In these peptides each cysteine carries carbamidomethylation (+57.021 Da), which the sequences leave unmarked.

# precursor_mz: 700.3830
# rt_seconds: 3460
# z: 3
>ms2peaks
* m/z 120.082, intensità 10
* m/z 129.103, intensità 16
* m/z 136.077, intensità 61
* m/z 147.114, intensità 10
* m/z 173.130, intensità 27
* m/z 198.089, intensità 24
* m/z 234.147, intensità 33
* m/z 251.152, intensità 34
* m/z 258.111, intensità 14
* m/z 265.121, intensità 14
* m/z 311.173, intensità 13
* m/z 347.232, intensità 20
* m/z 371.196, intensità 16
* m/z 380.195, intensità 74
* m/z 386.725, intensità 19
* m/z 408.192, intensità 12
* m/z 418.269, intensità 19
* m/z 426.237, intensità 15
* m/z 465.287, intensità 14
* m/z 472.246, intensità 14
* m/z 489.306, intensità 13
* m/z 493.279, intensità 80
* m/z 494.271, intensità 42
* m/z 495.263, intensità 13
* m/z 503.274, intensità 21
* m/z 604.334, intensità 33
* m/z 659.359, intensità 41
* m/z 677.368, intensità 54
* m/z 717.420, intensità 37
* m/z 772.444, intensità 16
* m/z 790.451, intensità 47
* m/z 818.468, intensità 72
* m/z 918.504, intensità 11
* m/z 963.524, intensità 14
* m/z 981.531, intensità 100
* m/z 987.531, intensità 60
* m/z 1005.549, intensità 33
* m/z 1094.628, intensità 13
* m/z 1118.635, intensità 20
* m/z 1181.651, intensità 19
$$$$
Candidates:
1) LHEIPSLQSIYTLDAAISK (0.99)
Modified residues: none
Molecular formula: C95H155N23O30
Calculated monoisotopic mass: 2098.1310 Da
Error: -1.8 ppm
Matched intensity: 89%
Assigned peaks: 981.531 -> y9, 493.279 -> b4, 380.195 -> b3, 818.468 -> y8, 136.077 -> imm. Y, 987.531 -> b9-H2O, 677.368 -> b6, 790.451 -> b7, 494.271 -> b9-H2O(2+), 659.359 -> b6-H2O, 717.420 -> y7, 251.152 -> b2, 234.147 -> y2, 604.334 -> y6, 1005.549 -> b9, 503.274 -> b9(2+), 347.232 -> y3, 1118.635 -> b10, 386.725 -> b7-H2O(2+), 418.269 -> y4, 1181.651 -> y11, 371.196 -> internal LDAA, 772.444 -> b7-H2O, 129.103 -> y1-H2O, 426.237 -> internal PSLQ, 265.121 -> internal YT, 465.287 -> a4, 963.524 -> y9-H2O, 258.111 -> internal DAA, 489.306 -> y5, 918.504 -> b8, 147.114 -> y1

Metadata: The peptides result from digestion with trypsin. Instrument: Orbitrap Exploris 480 (fragmentation by HCD).